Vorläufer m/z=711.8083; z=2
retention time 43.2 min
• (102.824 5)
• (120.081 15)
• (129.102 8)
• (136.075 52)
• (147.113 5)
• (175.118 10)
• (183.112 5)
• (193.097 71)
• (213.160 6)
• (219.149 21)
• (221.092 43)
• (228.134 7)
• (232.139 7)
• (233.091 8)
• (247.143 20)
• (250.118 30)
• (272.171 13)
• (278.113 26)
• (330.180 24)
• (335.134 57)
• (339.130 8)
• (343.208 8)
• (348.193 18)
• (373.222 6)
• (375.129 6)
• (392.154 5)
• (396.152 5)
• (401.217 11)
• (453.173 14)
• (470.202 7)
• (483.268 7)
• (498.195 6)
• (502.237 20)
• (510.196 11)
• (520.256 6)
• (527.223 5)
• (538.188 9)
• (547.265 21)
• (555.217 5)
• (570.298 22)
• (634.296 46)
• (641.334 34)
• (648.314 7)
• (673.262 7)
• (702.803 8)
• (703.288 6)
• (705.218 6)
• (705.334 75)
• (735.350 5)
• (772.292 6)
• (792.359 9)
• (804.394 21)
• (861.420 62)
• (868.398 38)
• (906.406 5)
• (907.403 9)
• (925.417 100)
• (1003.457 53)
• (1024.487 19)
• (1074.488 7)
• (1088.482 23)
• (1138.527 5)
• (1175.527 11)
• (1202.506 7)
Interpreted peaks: 175.12 y1, 272.17 y2, 343.21 y3, 547.27 y5, 634.30 y6, 705.33 y7, 868.40 y8, 925.42 y9, 1088.48 y10, 221.09 b2, 335.13 b3, 498.20 b4, 555.22 b5, 483.27 y5-CH4SO, 570.30 y6-CH4SO, 641.33 y7-CH4SO, 804.39 y8-CH4SO, 861.42 y9-CH4SO, 907.40 y9-H2O, 1024.49 y10-CH4SO, 1138.53 y11-CH4SO, 538.19 b5-NH3, 772.29 b7-NH3, 193.10 a2, 470.20 a4, 527.22 a5, 702.80 p-H2O++, 703.29 p-NH3++, 250.12 internal YN-CO, 278.11 internal YN, 136.08 immonium Y
Leading candidate: GYNYGYASGM(ox)APR
Confidence in the match: 0.99
Other possibilities: -
Modifications: oxidation on M10
Molecular formula: C62H87N17O20S
Cleavages seen: 10 of 12
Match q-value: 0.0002
Precursor neutral mass: 1421.602 Da
Residues whose order the peaks leave open: G1-Y2, G9-M10

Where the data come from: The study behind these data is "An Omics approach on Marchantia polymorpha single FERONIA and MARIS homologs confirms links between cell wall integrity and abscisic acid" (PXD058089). Sample organism: Marchantia polymorpha. Sample details: run type: fraction series; material: thallus with rhizoids; pooled conditions: Tak-1, Tak-2, Mpfer-1, Mpmri-1; extract: strong cation exchange fractionation; fraction: SCX fraction 5. Proteolysis: trypsin. Precursors were fragmented using HCD; instrument: Q Exactive Plus.